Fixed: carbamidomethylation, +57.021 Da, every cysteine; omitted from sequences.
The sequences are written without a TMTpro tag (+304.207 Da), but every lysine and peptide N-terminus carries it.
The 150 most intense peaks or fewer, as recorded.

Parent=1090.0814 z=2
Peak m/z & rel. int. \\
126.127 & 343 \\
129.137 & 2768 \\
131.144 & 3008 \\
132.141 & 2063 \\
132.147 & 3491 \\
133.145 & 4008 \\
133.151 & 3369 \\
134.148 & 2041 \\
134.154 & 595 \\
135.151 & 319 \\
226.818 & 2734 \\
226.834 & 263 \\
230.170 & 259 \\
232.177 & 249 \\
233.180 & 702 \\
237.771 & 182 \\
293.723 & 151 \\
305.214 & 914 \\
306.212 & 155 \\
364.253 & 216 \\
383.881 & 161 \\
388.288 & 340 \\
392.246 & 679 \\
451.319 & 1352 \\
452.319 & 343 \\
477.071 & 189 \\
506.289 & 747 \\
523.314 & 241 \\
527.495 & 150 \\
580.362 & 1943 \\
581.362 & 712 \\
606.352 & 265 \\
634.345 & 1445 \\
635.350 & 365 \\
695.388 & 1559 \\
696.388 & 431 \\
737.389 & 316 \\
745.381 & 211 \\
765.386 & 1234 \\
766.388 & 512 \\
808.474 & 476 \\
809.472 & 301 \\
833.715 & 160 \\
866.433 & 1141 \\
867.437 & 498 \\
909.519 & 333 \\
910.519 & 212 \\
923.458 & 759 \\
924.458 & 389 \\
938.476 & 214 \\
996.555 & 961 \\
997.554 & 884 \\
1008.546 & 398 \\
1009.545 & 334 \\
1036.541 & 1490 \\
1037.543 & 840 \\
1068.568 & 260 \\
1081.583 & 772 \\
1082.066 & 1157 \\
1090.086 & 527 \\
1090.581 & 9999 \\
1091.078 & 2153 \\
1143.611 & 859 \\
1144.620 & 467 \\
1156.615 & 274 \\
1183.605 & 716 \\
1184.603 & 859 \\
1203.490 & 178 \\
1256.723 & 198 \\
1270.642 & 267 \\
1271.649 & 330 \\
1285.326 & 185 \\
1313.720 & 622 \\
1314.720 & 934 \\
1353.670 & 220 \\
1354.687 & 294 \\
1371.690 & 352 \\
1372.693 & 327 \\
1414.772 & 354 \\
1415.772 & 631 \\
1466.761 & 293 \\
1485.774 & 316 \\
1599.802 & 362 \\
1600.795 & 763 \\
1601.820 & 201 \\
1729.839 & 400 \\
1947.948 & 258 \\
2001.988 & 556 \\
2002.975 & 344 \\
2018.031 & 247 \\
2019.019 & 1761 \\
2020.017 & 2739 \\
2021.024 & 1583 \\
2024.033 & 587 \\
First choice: SNQMTGLFSTIDEK
Posterior probability: 99%
Mods: only the fixed ones; Molecular formula: C82[13C]14H157N19[15N]4O31S; Calculated monoisotopic mass: 2178.1488 Da; Precursor mass error: -0.2 ppm; Matched intensity: 62%; Order not fixed by the main ion series: none
Annotated peaks: tag reporter at 133.145 | tag reporter at 132.147 | tag reporter at 133.151 | tag reporter at 131.144 | tag reporter at 129.137 | tag reporter at 132.141 | tag reporter at 134.148 | y2 at 580.362 | y3 at 695.388 | b7 at 1036.541 | b3 at 634.345 | y1 at 451.319 | b4 at 765.386 | b5 at 866.433 | y6 at 996.555 | y9 M+1 at 1314.720 | cleaved tag at 305.214 | y6 M+1 at 997.554 | y7 at 1143.611 | b8 M+1 at 1184.603 | b7 M+1 at 1037.543 | b6 at 923.458 | b2 at 506.289 | b8 at 1183.605 | y2 M+1 at 581.362 | b1 at 392.246 | y9 at 1313.720 | tag reporter at 134.154 | precursor^2+ at 1090.086 | b4 M+1 at 766.388 | b5 M+1 at 867.437 | y4 at 808.474 | y7 M+1 at 1144.620 | y3 M+1 at 696.388 | a7 at 1008.546 | b6 M+1 at 924.458 | b3 M+1 at 635.350 | b12 at 1599.802 | y10 at 1414.772 | b10 at 1371.690 | tag reporter at 126.127 | y1 M+1 at 452.319 | a7 M+1 at 1009.545 | y5 at 909.519 | b9 M+1 at 1271.649 | b10 M+1 at 1372.693 | tag reporter at 135.151 | a4 at 737.389 | y4 M+1 at 809.472 | b11-18 at 1466.761 | b9 at 1270.642 | a3 at 606.352 | b10-18 at 1353.670 | a1 at 364.253 | y5 M+1 at 910.519

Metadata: Enzyme: trypsin. MS/MS acquired on Orbitrap Fusion Lumos.